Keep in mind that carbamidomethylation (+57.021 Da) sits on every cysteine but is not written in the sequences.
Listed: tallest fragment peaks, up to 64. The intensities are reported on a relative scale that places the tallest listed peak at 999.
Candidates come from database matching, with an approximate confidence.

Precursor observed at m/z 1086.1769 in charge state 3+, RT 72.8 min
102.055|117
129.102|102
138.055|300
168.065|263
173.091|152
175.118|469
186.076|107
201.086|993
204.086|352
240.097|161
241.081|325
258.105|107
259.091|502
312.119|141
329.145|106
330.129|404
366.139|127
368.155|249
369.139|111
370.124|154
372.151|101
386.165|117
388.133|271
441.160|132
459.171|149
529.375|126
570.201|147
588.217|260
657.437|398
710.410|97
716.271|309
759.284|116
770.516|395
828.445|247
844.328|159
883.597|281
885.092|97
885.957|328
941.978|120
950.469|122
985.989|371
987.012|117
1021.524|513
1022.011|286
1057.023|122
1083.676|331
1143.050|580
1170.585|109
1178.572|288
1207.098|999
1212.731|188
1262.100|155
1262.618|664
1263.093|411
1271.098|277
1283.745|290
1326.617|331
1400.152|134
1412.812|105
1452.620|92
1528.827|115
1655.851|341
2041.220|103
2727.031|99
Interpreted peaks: 175.118 [y1] | 529.375 [y4] | 657.437 [y5] | 770.516 [y6] | 883.597 [y7] | 1083.676 [y9] | 1212.731 [y10] | 1283.745 [y11] | 1412.812 [y12] | 828.445 [y15++] | 885.957 [y16++] | 950.469 [y17++] | 985.989 [y18++] | 1021.524 [y19++] | 1057.023 [y20++] | 1143.050 [y22++] | 1178.572 [y23++] | 1207.098 [y24++] | 1271.098 [y25++] | 201.086 [b2] | 330.129 [b3] | 459.171 [b4] | 588.217 [b5] | 716.271 [b6] | 844.328 [b7] | 941.978 [y17-NH3++] | 1262.100 [y25-H2O++] | 1262.618 [y25-NH3++] | 1326.617 [y26-NH3++] | 312.119 [b3-H2O] | 441.160 [b4-H2O] | 570.201 [b5-H2O] | 173.091 [a2] | 240.097 [internal EQ-H2O] | 241.081 [internal EE-H2O] | 258.105 [internal EQ] | 259.091 [internal EE] | 368.155 [internal EQQ-H2O] | 370.124 [internal EEE-H2O] | 372.151 [internal QGAD] | 386.165 [internal EQQ] | 388.133 [internal EEE] | 102.055 [E immonium]
Rank 1: AEEEEQQGADGAAAEDGADEAEAEIIQLLKR
Estimated confidence: secure
Molecular formula: C133H214N38O57 | Calculated mass: 3255.5015 Da | Error: +2.3 ppm | Cleavages seen: 23 of 30 | Protein: Tetratricopeptide repeat protein 19, mitochondrial (TTC19, Q6DKK2) | Residues: 72-102 | Neutral mass: 3255.509 Da | Order not fixed by the main ion series: A1-E2, D10-G11, G17-D19, A23-E24, L28-K30

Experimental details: The sample was taken from Homo sapiens. Conditions of this sample: material: ejaculated spermatozoa. Which fragmentation method? HCD.